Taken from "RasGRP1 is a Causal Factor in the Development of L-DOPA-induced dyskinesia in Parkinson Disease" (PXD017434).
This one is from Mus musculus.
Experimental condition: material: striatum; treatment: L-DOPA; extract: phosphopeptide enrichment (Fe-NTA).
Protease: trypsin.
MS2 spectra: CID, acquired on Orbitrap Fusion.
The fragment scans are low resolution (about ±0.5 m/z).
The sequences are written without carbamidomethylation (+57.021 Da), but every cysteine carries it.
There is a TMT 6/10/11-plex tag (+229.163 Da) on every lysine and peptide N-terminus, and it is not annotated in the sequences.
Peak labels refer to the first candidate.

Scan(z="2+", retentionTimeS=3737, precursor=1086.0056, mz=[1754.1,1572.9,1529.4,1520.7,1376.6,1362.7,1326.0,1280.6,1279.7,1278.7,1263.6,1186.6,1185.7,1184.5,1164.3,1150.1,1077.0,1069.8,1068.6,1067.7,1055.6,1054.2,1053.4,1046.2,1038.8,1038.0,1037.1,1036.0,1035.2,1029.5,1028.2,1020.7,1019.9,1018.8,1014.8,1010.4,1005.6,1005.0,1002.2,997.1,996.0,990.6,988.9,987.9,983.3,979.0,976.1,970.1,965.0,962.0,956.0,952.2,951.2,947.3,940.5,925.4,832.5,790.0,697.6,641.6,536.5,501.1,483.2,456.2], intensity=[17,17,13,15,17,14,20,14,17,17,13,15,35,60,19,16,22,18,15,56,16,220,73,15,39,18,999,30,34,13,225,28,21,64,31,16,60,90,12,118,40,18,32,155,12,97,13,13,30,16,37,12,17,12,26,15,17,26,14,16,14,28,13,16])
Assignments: y8 at 1053.4, y10-H3PO4 at 1278.7, b3-H3PO4 at 501.1, b7-H3PO4 at 1020.7, parent-H3PO4²⁺ at 1037.1, parent-H2O²⁺ at 1077.0, y10-H3PO4 iso1 at 1279.7
Call: TST(ph)PVRS(ph)PGGSTM(ox)MK (outside chance) / TST(ph)PVRS(ph)PGGSTMM(ox)K (outside chance) / TST(ph)PVRSPGGS(ph)TM(ox)MK (outside chance) / TS(ph)TPVRS(ph)PGGSTM(ox)MK (outside chance)
Positional isomers that this scan does not fully resolve.
Measured neutral mass: 2169.997 Da